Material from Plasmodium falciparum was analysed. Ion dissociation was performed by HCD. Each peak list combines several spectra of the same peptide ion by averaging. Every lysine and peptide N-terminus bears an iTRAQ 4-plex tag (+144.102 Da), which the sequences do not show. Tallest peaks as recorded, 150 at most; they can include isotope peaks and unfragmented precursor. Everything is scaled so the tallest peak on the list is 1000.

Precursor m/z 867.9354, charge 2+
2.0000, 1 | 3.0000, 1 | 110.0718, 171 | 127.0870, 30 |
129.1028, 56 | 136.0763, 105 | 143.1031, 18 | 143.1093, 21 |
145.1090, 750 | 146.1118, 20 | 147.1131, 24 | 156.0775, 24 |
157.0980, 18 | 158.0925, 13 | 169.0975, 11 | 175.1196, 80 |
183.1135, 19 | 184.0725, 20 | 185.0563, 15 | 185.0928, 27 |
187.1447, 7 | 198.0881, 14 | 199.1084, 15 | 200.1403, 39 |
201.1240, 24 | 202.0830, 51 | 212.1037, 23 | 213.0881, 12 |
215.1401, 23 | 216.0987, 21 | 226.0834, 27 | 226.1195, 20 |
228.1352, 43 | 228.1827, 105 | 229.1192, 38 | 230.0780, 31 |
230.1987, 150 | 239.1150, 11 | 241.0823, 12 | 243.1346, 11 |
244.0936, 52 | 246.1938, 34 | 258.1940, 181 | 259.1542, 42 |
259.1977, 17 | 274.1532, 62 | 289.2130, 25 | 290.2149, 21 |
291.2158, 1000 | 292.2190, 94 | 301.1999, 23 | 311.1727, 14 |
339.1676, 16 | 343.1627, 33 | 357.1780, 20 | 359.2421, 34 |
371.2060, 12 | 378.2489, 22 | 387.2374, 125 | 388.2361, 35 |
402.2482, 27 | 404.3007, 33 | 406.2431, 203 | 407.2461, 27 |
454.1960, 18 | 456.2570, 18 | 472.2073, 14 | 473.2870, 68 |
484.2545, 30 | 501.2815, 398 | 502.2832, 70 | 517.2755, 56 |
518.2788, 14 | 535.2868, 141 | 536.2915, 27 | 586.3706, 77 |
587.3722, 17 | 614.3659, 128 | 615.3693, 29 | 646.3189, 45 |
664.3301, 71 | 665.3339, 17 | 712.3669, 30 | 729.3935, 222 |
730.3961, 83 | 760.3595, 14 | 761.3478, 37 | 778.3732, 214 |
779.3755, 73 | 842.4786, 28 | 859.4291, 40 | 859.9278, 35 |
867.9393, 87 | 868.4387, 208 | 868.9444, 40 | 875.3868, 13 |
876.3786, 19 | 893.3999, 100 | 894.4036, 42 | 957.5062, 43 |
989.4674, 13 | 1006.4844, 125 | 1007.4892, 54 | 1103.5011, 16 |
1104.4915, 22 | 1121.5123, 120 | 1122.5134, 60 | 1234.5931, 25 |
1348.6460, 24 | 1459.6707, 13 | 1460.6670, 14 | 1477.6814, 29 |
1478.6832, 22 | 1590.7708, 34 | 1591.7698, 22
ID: IENIDLDNEEDK, confident
PTMs: only the fixed ones
Share of listed intensity explained: 79%
Peak annotations:
* 145.11 = tag ion
* 146.11 = tag ion isotope
* 200.14 = NI-CO internal
* 201.12 = ID-CO internal
* 202.08 = DN-CO internal
* 216.10 = EN-CO internal
* 226.08 = EN-H2O internal
* 228.14 = NI internal
* 229.12 = ID internal
* 230.08 = DN internal
* 230.20 = a1
* 244.09 = EN internal
* 258.19 = b1
* 259.20 = b1 isotope
* 291.22 = y1
* 292.22 = y1 isotope
* 339.17 = ENI-H2O internal
* 343.16 = NID internal
* 357.18 = ENI internal
* 359.24 = a2
* 387.24 = b2
* 388.24 = y2-H2O
* 406.24 = y2
* 407.25 = y2 isotope
* 472.21 = ENID internal
* 473.29 = a3
* 484.25 = b3-NH3
* 501.28 = b3
* 502.28 = b3 isotope
* 517.28 = y3-H2O
* 518.28 = y3-H2O isotope
* 535.29 = y3
* 536.29 = y3 isotope
* 586.37 = a4
* 587.37 = a4 isotope
* 614.37 = b4
* 615.37 = b4 isotope
* 646.32 = y4-H2O
* 664.33 = y4
* 665.33 = y4 isotope
* 712.37 = b5-NH3
* 729.39 = b5
* 730.40 = b5 isotope
* 760.36 = y5-H2O
* 761.35 = y5-NH3
* 778.37 = y5
* 779.38 = y5 isotope
* 842.48 = b6
* 859.43 = parent-NH3^2
* 859.93 = parent-NH3^2 isotope
* 867.94 = parent^2
* 875.39 = y6-H2O
* 876.38 = y6-NH3
* 893.40 = y6
* 894.40 = y6 isotope
* 957.51 = b7
* 989.47 = y7-NH3
* 1006.48 = y7
* 1007.49 = y7 isotope
* 1103.50 = y8-H2O
* 1104.49 = y8-NH3
* 1121.51 = y8
* 1122.51 = y8 isotope
* 1234.59 = y9
* 1348.65 = y10
* 1459.67 = y11-H2O
* 1460.67 = y11-NH3
* 1477.68 = y11
* 1478.68 = y11 isotope